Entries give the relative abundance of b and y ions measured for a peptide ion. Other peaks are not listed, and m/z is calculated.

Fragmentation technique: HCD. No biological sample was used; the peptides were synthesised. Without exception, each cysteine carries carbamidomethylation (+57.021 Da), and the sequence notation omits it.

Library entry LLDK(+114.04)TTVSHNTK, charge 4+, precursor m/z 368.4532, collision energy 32
147.11   20 y1,
227.18   11 b2,
248.16   13 y2,
250.13   10 y4++,
293.65   19 y5++,
342.20   2 b3,
343.19   13 y6++,
362.20   33 y3,
393.71   10 y7++,
444.23   17 y8++,
499.26   37 y4,
586.29   100 y5,
622.82   4 y10++,
685.36   39 y6,
786.41   26 y7,
887.46   31 y8

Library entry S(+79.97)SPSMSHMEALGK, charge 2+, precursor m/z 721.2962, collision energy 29
147.11   20 y1,
204.13   33 y2,
317.22   9 y3,
388.26   13 y4,
517.30   6 y5,
594.28   100 y11++,
637.80   13 y12++,
785.40   13 y7,
872.43   25 y8,
1003.47   12 y9,
1090.50   39 y10,
1187.55   9 y11

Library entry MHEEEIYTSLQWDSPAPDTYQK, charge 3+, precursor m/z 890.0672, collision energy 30
147.11   11 y1,
269.11   28 b2,
275.17   12 y2,
376.18   8 y6++,
398.15   16 b3,
438.23   11 y3,
460.23   14 y8++,
466.69   8 b7++,
503.75   3 y9++,
517.22   3 b8++,
527.19   11 b4,
539.28   29 y4,
654.31   8 y5,
656.23   44 b5,
751.36   100 y6,
769.32   71 b6,
774.35   3 b12++,
822.40   15 y7,
919.45   89 y8,
932.38   31 b7,
1006.48   55 y9,
1033.43   15 b8,
1120.46   10 b9,
1121.51   42 y10,
1233.55   4 b10,
1307.59   22 y11,
1361.60   18 b11

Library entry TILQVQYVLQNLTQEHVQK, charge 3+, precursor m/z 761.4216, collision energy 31
147.11   17 y1,
215.14   100 b2,
275.17   16 y2,
328.22   16 b3,
374.24   13 y3,
435.23   4 y7++,
456.28   13 b4,
511.30   21 y4,
555.35   4 b5,
612.82   3 y10++,
640.34   13 y5,
669.36   12 y11++,
683.41   4 b6,
718.90   7 y12++,
768.40   13 y6,
800.43   12 y13++,
846.47   4 b7,
864.46   12 y14++,
869.45   35 y7,
913.99   15 y15++,
978.02   4 y16++,
982.53   15 y8,
1034.56   12 y17++,
1096.57   36 y9,
1224.63   22 y10,
1337.72   35 y11,
1436.79   11 y12,
1599.85   10 y13

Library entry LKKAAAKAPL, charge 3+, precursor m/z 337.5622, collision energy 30
132.10   12 y1,
221.16   2 b4++,
229.15   100 y2,
242.19   9 b2,
256.68   1 b5++,
292.20   1 b6++,
300.19   14 y3,
356.25   9 b7++,
385.25   13 y8++,
391.77   16 b8++,
428.29   7 y4,
440.29   6 b9++,
441.32   4 b4,
449.30   21 y9++,
499.32   10 y5,
512.36   3 b5,
570.36   4 y6,
583.39   5 b6,
641.40   5 y7,
711.49   2 b7,
769.49   4 y8,
782.52   1 b8